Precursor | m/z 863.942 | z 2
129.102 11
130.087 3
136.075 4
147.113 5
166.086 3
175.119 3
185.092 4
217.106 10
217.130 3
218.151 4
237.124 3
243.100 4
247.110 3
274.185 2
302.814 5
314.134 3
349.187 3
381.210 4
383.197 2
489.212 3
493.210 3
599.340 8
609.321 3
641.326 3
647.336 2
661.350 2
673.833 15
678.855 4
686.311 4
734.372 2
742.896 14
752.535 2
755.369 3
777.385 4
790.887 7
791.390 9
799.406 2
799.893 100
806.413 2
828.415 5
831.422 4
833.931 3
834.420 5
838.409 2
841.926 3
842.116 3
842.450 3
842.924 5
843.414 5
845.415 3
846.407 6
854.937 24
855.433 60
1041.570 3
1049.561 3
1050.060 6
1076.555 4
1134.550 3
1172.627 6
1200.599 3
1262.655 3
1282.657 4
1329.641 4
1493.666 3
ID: [Acetyl]-AEASERLYRVEYAK
Assignment confidence: very high
Elemental formula: C76H119N21O25
Calculated monoisotopic mass: 1725.8686 Da
Protein match: Poly [ADP-ribose] polymerase (Parp1, Q921K2)
Protein positions: 2-15
Species: Mus musculus
Precursor neutral mass: 1725.869 Da
Stretches of unproven order: A1-E2, S4-E5, Y8-R9, V10-E11
Identified fragments: y1-H2O+ 129.102 | y1-NH3+ 130.087 | immonium Y 136.075 | y1+ 147.113 | y2+ 218.151 | b2+ 243.100 | b3+ 314.134 | y3+ 381.210 | y9++ 599.340 | y5+ 609.321 | b11++ 673.833 | b6+ 686.311 | y12-NH3++ 734.372 | y12++ 742.896 | b12++ 755.369 | b13++ 790.887 | b13++ M+1 791.390 | b7+ 799.406 | parent-H2O++ 854.937 | parent-NH3++ 855.433 | y8+ 1041.570 | b10-NH3+ 1200.599 | b11-NH3+ 1329.641

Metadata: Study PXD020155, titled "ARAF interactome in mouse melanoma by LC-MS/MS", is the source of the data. Sample from Mus musculus. The sample: strain: NRAS-mutated mouse melanoma cells; material: cultured melanoma cells; medium: HAM F-12 with 10% fetal bovine serum; extract: anti-ARAF immunoprecipitation, on-bead tryptic digest. The protein sample was treated with trypsin for digestion. MS2 spectra: HCD, acquired on Q Exactive HF-X.